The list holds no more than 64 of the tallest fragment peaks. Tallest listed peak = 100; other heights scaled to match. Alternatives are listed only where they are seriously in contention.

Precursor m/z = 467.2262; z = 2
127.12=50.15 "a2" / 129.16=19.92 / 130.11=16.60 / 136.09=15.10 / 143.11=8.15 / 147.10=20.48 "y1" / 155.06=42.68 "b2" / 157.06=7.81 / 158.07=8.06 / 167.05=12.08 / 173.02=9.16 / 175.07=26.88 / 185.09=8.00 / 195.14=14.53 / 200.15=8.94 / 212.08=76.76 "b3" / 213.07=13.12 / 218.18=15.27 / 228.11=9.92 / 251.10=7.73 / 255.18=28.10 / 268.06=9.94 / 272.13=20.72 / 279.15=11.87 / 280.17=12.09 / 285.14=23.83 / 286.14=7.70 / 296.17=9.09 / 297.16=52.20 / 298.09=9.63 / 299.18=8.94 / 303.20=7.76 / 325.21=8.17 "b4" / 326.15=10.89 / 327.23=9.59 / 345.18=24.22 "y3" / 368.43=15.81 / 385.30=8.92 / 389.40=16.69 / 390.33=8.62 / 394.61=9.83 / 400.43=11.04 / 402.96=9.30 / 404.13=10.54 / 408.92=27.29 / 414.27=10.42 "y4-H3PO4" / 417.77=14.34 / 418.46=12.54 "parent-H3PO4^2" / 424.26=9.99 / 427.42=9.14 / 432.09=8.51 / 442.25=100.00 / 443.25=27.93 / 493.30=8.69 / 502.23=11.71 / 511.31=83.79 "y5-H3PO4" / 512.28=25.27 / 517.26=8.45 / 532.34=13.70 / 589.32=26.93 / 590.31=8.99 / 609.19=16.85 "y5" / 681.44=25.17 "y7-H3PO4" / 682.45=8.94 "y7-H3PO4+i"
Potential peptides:
* GPGLPS(+79.97)PTK (confidence 0.98)
Chemical formula: C38H65N10O15P | Precursor error: +1.1 ppm

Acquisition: Sample species: Mus musculus. The spectra were recorded on Orbitrap Fusion Lumos. Fragment masses are of low resolution, good to about 0.5 m/z.